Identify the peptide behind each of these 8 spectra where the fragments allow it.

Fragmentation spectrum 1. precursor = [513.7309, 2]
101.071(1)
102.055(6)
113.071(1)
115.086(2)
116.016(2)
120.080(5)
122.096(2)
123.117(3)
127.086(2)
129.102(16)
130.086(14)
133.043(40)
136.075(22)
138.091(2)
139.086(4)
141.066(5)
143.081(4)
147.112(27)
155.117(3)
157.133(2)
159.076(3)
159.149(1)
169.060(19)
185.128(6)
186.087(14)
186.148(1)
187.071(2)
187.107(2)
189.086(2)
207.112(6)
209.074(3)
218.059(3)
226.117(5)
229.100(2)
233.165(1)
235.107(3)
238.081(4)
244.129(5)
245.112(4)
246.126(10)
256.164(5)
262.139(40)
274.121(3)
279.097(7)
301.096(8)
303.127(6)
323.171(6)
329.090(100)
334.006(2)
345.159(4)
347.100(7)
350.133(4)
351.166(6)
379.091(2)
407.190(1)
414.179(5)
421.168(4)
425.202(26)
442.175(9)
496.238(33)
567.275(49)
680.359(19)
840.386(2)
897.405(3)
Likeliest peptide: EGC[Carbamidomethyl]LAAYDK
ID confidence: confident, 99%
Close rivals: none found
Labelled peaks:
101.071(1) n/a
102.055(6) a1
113.071(1) n/a
115.086(2) internal AA-CO
116.016(2) n/a
120.080(5) n/a
122.096(2) n/a
123.117(3) n/a
127.086(2) n/a
129.102(16) y1-H2O
130.086(14) y1-NH3
133.043(40) immonium C(cam)
136.075(22) immonium Y
138.091(2) n/a
139.086(4) n/a
141.066(5) n/a
143.081(4) internal AA
147.112(27) y1
155.117(3) n/a
157.133(2) internal LA-CO
159.076(3) a2
159.149(1) n/a
169.060(19) b2-H2O
185.128(6) internal LA
186.087(14) n/a
186.148(1) n/a
187.071(2) b2
187.107(2) n/a
189.086(2) n/a
207.112(6) internal AY-CO
209.074(3) n/a
218.059(3) internal GC[Carbamidomethyl]
226.117(5) n/a
229.100(2) n/a
233.165(1) n/a
235.107(3) internal AY
238.081(4) n/a
244.129(5) y2-H2O
245.112(4) y2-NH3
246.126(10) internal C[Carbamidomethyl]L-CO
256.164(5) internal LAA
262.139(40) y2
274.121(3) internal C[Carbamidomethyl]L
279.097(7) internal YD
301.096(8) n/a
303.127(6) n/a
323.171(6) n/a
329.090(100) b3-H2O
334.006(2) n/a
345.159(4) internal C[Carbamidomethyl]LA
347.100(7) b3
350.133(4) internal AYD
351.166(6) n/a
379.091(2) n/a
407.190(1) y3-H2O
414.179(5) n/a
421.168(4) internal AAYD
425.202(26) y3
442.175(9) b4-H2O
496.238(33) y4
567.275(49) y5
680.359(19) y6
840.386(2) y7
897.405(3) y8

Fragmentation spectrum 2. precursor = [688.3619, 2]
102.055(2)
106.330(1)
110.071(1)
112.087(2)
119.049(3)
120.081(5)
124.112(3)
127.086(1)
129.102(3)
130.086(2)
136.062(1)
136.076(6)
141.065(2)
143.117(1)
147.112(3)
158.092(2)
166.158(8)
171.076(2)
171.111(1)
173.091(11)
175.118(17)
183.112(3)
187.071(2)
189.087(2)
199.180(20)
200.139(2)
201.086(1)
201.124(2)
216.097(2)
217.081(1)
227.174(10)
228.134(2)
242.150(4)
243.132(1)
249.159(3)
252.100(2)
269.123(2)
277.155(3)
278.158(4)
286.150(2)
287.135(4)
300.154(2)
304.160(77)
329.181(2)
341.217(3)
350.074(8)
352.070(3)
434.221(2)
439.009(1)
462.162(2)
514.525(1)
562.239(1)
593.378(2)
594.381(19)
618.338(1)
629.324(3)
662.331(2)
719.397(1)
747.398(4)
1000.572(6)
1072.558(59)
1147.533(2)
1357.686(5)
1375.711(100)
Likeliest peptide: none found

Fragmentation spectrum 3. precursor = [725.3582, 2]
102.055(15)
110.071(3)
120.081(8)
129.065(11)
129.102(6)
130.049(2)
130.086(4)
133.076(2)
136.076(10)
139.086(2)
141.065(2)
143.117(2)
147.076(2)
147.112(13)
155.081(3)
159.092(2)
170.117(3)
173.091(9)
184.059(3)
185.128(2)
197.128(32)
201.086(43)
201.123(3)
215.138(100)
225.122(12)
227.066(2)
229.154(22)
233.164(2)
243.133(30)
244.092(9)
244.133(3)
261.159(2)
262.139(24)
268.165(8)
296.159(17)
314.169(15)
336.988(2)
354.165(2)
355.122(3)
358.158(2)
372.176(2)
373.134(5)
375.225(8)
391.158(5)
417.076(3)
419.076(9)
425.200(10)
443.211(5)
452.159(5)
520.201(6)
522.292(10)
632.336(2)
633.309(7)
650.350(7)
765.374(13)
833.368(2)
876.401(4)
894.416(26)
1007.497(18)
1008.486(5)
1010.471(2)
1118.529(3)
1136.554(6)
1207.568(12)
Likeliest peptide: EIAELEDQFIDK
ID confidence: confident, 99%
Close rivals: none found
Labelled peaks:
102.055(15) a1
110.071(3) n/a
120.081(8) immonium F
129.065(11) n/a
129.102(6) y1-H2O
130.049(2) n/a
130.086(4) y1-NH3
133.076(2) n/a
136.076(10) n/a
139.086(2) n/a
141.065(2) n/a
143.117(2) n/a
147.076(2) n/a
147.112(13) y1
155.081(3) n/a
159.092(2) n/a
170.117(3) n/a
173.091(9) internal AE-CO
184.059(3) n/a
185.128(2) internal IA
197.128(32) n/a
201.086(43) internal AE
201.123(3) n/a
215.138(100) a2
225.122(12) b2-H2O
227.066(2) n/a
229.154(22) n/a
233.164(2) internal FI-CO
243.133(30) b2
244.092(9) internal DQ
244.133(3) y2-H2O
261.159(2) internal FI
262.139(24) y2
268.165(8) n/a
296.159(17) b3-H2O
314.169(15) b3
336.988(2) n/a
354.165(2) internal ELE-H2O
355.122(3) internal EDQ-H2O
358.158(2) internal LED
372.176(2) internal ELE
373.134(5) internal EDQ
375.225(8) y3
391.158(5) internal DQF
417.076(3) n/a
419.076(9) n/a
425.200(10) b4-H2O
443.211(5) b4
452.159(5) n/a
520.201(6) internal EDQF
522.292(10) y4
632.336(2) y5-H2O
633.309(7) n/a
650.350(7) y5
765.374(13) y6
833.368(2) n/a
876.401(4) y7-H2O
894.416(26) y7
1007.497(18) y8
1008.486(5) n/a
1010.471(2) n/a
1118.529(3) y9-H2O
1136.554(6) y9
1207.568(12) y10

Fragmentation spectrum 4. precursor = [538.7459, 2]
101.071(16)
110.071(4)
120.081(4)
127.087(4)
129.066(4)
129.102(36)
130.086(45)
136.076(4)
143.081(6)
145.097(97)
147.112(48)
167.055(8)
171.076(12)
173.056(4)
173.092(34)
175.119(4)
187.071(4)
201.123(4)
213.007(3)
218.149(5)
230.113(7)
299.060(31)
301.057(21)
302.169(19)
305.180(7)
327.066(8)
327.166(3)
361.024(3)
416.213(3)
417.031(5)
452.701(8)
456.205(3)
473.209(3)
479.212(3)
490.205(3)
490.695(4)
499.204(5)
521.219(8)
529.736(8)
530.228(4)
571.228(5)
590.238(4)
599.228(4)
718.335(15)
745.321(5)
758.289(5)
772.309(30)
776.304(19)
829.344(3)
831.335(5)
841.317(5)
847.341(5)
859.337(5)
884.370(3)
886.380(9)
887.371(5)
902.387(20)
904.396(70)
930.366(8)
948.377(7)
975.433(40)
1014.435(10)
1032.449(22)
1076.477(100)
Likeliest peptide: TAGEYVESAK and a sodium ion in place of a proton (+21.982 Da), position not fixed by the fragments
ID confidence: fairly confident, 90%
Close rivals: none found
Labelled peaks:
101.071(16) internal AG-CO
110.071(4) n/a
120.081(4) n/a
127.087(4) n/a
129.066(4) internal AG
129.102(36) y1-H2O
130.086(45) y1-NH3
136.076(4) immonium Y
143.081(6) n/a
145.097(97) a2
147.112(48) y1
167.055(8) n/a
171.076(12) n/a
173.056(4) n/a
173.092(34) b2
175.119(4) n/a
187.071(4) internal GE
201.123(4) y2-NH3
213.007(3) n/a
218.149(5) y2
230.113(7) b3
299.060(31) n/a
301.057(21) n/a
302.169(19) n/a
305.180(7) y3
327.066(8) n/a
327.166(3) n/a
361.024(3) n/a
416.213(3) n/a
417.031(5) n/a
452.701(8) y8^2
456.205(3) y4
473.209(3) n/a
479.212(3) y9-H2O^2
490.205(3) n/a
490.695(4) n/a
499.204(5) n/a
521.219(8) n/a
529.736(8) prec-H2O^2
530.228(4) prec-NH3^2
571.228(5) n/a
590.238(4) n/a
599.228(4) n/a
718.335(15) y6
745.321(5) n/a
758.289(5) n/a
772.309(30) b7
776.304(19) n/a
829.344(3) n/a
831.335(5) n/a
841.317(5) n/a
847.341(5) n/a
859.337(5) b8
884.370(3) n/a
886.380(9) y8-H2O
887.371(5) y8-NH3
902.387(20) n/a
904.396(70) y8
930.366(8) n/a
948.377(7) n/a
975.433(40) y9
1014.435(10) n/a
1032.449(22) n/a
1076.477(100) prec

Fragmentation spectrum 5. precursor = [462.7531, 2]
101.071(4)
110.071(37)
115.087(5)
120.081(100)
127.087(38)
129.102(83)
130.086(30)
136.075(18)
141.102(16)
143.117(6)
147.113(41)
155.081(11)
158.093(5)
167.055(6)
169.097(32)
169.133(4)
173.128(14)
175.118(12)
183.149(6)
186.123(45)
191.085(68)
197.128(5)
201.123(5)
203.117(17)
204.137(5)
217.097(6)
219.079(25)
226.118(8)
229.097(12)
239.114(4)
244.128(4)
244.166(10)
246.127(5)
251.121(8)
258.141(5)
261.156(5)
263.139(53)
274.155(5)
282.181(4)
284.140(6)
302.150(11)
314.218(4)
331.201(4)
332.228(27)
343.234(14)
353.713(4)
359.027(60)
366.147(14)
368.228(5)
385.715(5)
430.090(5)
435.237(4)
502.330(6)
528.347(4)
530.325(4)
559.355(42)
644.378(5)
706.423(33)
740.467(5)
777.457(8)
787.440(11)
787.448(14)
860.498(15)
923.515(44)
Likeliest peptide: M[Oxidation]AFGGLK[Carbamidomethyl]K
ID confidence: leaning, 75%
Close rivals: none found
Labelled peaks:
101.071(4) n/a
110.071(37) n/a
115.087(5) n/a
120.081(100) immonium F
127.087(38) n/a
129.102(83) y1-H2O
130.086(30) y1-NH3
136.075(18) n/a
141.102(16) n/a
143.117(6) n/a
147.113(41) y1
155.081(11) b2-CH4SO
158.093(5) n/a
167.055(6) n/a
169.097(32) n/a
169.133(4) n/a
173.128(14) n/a
175.118(12) n/a
183.149(6) n/a
186.123(45) n/a
191.085(68) a2
197.128(5) n/a
201.123(5) n/a
203.117(17) n/a
204.137(5) n/a
217.097(6) n/a
219.079(25) b2
226.118(8) n/a
229.097(12) n/a
239.114(4) n/a
244.128(4) n/a
244.166(10) n/a
246.127(5) n/a
251.121(8) n/a
258.141(5) n/a
261.156(5) n/a
263.139(53) n/a
274.155(5) n/a
282.181(4) n/a
284.140(6) n/a
302.150(11) b3-CH4SO
314.218(4) y2-H2O
331.201(4) n/a
332.228(27) y2
343.234(14) n/a
353.713(4) y6^2
359.027(60) n/a
366.147(14) b3
368.228(5) n/a
385.715(5) n/a
430.090(5) n/a
435.237(4) n/a
502.330(6) y4
528.347(4) n/a
530.325(4) n/a
559.355(42) y5
644.378(5) n/a
706.423(33) y6
740.467(5) n/a
777.457(8) y7
787.440(11) n/a
787.448(14) n/a
860.498(15) n/a
923.515(44) n/a

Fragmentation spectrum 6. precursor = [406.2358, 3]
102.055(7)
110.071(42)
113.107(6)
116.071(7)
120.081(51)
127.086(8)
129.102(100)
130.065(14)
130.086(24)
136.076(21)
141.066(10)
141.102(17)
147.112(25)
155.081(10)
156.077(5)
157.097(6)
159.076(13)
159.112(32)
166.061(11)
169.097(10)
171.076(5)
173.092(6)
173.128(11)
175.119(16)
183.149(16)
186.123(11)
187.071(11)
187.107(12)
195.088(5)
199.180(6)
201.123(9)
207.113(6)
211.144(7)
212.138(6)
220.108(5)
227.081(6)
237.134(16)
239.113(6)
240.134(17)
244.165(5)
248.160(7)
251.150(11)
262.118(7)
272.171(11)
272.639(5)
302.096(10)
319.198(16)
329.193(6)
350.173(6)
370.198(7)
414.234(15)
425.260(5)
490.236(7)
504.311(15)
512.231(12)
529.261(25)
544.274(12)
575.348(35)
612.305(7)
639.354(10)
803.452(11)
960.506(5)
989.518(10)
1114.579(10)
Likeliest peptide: KVGEDIAK[Carbamidomethyl]ATK
ID confidence: fairly confident, 90%
Close rivals: none found
Labelled peaks:
102.055(7) immonium E
110.071(42) n/a
113.107(6) n/a
116.071(7) y2-NH3^2
120.081(51) n/a
127.086(8) n/a
129.102(100) y1-H2O
130.065(14) n/a
130.086(24) y1-NH3
136.076(21) n/a
141.066(10) n/a
141.102(17) n/a
147.112(25) y1
155.081(10) n/a
156.077(5) n/a
157.097(6) n/a
159.076(13) n/a
159.112(32) n/a
166.061(11) n/a
169.097(10) n/a
171.076(5) n/a
173.092(6) n/a
173.128(11) n/a
175.119(16) n/a
183.149(16) n/a
186.123(11) n/a
187.071(11) n/a
187.107(12) n/a
195.088(5) n/a
199.180(6) n/a
201.123(9) n/a
207.113(6) n/a
211.144(7) b2-NH3
212.138(6) n/a
220.108(5) n/a
227.081(6) n/a
237.134(16) n/a
239.113(6) n/a
240.134(17) n/a
244.165(5) n/a
248.160(7) y2
251.150(11) n/a
262.118(7) n/a
272.171(11) n/a
272.639(5) n/a
302.096(10) internal GED
319.198(16) y3
329.193(6) n/a
350.173(6) n/a
370.198(7) n/a
414.234(15) b4
425.260(5) n/a
490.236(7) n/a
504.311(15) y4
512.231(12) b5-NH3
529.261(25) b5
544.274(12) n/a
575.348(35) y5
612.305(7) n/a
639.354(10) n/a
803.452(11) y7
960.506(5) n/a
989.518(10) y9
1114.579(10) n/a

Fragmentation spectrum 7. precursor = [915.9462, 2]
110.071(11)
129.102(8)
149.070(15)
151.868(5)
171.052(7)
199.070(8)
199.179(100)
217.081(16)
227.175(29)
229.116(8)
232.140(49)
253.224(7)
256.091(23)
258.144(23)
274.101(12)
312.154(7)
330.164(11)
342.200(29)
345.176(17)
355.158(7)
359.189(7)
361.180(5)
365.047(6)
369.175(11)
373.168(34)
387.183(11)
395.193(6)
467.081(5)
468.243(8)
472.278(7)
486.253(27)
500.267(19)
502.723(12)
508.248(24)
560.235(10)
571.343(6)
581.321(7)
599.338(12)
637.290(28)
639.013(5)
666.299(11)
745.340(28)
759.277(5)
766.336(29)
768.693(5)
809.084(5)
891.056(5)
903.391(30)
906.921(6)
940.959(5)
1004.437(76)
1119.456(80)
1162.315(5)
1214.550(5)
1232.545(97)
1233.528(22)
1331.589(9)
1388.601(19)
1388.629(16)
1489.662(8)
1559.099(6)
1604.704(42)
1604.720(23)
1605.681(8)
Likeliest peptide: IIDTGVLDTHEEFEGR
ID confidence: confident, 99%
Close rivals: none found
Labelled peaks:
110.071(11) immonium H
129.102(8) n/a
149.070(15) n/a
151.868(5) n/a
171.052(7) n/a
199.070(8) internal DT-H2O
199.179(100) a2
217.081(16) internal DT
227.175(29) b2
229.116(8) internal ID
232.140(49) y2
253.224(7) n/a
256.091(23) internal DTG-H2O
258.144(23) internal TGV
274.101(12) internal DTG
312.154(7) internal IDT-H2O
330.164(11) internal IDT
342.200(29) b3
345.176(17) n/a
355.158(7) n/a
359.189(7) n/a
361.180(5) y3
365.047(6) n/a
369.175(11) n/a
373.168(34) internal DTGV
387.183(11) internal IDTG
395.193(6) n/a
467.081(5) n/a
468.243(8) n/a
472.278(7) n/a
486.253(27) n/a
500.267(19) b5
502.723(12) y8^2
508.248(24) y4
560.235(10) y9^2
571.343(6) a6
581.321(7) b6-H2O
599.338(12) b6
637.290(28) y5
639.013(5) n/a
666.299(11) y11^2
745.340(28) y13^2
759.277(5) n/a
766.336(29) y6
768.693(5) n/a
809.084(5) n/a
891.056(5) n/a
903.391(30) y7
906.921(6) prec-H2O^2
940.959(5) n/a
1004.437(76) y8
1119.456(80) y9
1162.315(5) n/a
1214.550(5) y10-H2O
1232.545(97) y10
1233.528(22) n/a
1331.589(9) n/a
1388.601(19) n/a
1388.629(16) y12
1489.662(8) y13
1559.099(6) n/a
1604.704(42) n/a
1604.720(23) y14
1605.681(8) n/a

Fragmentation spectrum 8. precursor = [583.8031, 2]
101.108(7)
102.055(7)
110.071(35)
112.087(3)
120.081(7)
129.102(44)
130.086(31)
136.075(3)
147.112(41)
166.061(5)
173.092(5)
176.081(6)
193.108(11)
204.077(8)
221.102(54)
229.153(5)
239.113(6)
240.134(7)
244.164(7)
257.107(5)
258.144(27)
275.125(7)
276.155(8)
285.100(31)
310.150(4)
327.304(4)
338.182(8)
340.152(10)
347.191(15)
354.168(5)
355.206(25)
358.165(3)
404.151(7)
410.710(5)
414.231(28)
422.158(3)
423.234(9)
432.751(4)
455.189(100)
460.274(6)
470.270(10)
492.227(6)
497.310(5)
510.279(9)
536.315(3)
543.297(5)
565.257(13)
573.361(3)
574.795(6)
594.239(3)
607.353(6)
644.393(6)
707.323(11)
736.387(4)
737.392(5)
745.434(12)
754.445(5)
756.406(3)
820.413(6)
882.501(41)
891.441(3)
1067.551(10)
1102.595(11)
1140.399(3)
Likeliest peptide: M[Oxidation]HHTALLAEK
ID confidence: confident, 99%
Close rivals: none found
Labelled peaks:
101.108(7) immonium K
102.055(7) immonium E
110.071(35) immonium H
112.087(3) n/a
120.081(7) n/a
129.102(44) y1-H2O
130.086(31) y1-NH3
136.075(3) n/a
147.112(41) y1
166.061(5) n/a
173.092(5) internal TA
176.081(6) n/a
193.108(11) n/a
204.077(8) n/a
221.102(54) b2-CH4SO
229.153(5) n/a
239.113(6) internal HT
240.134(7) n/a
244.164(7) n/a
257.107(5) a2
258.144(27) y2-H2O
275.125(7) internal HH
276.155(8) y2
285.100(31) b2
310.150(4) internal HTA
327.304(4) n/a
338.182(8) n/a
340.152(10) n/a
347.191(15) y3
354.168(5) b6^2
355.206(25) n/a
358.165(3) n/a
404.151(7) b3-H2O
410.710(5) b7^2
414.231(28) n/a
422.158(3) b3
423.234(9) internal HTAL
432.751(4) y8-H2O^2
455.189(100) n/a
460.274(6) y4
470.270(10) n/a
492.227(6) n/a
497.310(5) n/a
510.279(9) y9^2
536.315(3) n/a
543.297(5) n/a
565.257(13) n/a
573.361(3) y5
574.795(6) prec-H2O^2
594.239(3) b5
607.353(6) n/a
644.393(6) y6
707.323(11) b6
736.387(4) n/a
737.392(5) n/a
745.434(12) y7
754.445(5) n/a
756.406(3) b7-CH4SO
820.413(6) b7
882.501(41) y8
891.441(3) b8
1067.551(10) n/a
1102.595(11) n/a
1140.399(3) n/a

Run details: The sample analysed here came from Saccharomycopsis capsularis. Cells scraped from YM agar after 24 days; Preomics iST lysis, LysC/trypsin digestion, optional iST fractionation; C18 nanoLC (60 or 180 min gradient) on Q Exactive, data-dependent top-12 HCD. The sample was digested using trypsin. The peptides were measured on Q Exactive. These are deconvoluted peaks, so an ion of higher charge, the precursor included, can appear at its 1+ m/z.